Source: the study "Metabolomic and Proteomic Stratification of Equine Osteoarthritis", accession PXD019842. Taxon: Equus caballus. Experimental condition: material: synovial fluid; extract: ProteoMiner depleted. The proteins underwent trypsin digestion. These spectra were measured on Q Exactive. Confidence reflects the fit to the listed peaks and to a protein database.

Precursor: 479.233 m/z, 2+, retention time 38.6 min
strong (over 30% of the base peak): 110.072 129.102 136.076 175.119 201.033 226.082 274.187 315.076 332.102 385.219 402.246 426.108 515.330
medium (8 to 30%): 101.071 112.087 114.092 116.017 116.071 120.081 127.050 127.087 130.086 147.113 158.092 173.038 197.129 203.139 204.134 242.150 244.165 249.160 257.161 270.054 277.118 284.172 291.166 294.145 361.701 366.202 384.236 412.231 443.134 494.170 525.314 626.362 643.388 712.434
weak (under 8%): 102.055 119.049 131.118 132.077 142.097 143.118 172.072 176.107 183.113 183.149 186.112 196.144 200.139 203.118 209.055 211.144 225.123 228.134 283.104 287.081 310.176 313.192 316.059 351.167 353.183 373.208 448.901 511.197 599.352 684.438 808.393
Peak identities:
ion	m/z
y1	175.119
y2	274.187
y3	402.246
y4	515.330
y5	643.388
b2	201.033
b3	315.076
b4	443.134
y1-NH3	158.092
y2-NH3	257.161
y3-H2O	384.236
y3-NH3	385.219
y5-NH3	626.362
b4-NH3	426.108
a1	116.017
a2	173.038
a3	287.081
int GN	172.072
int QV-CO	200.139
int QV	228.134
int QL	242.150
imm Q	101.071
imm R-NH3	112.087
Top hit: C(pyrocam)GNQLQVR (75%)
Measured neutral mass: 956.451 Da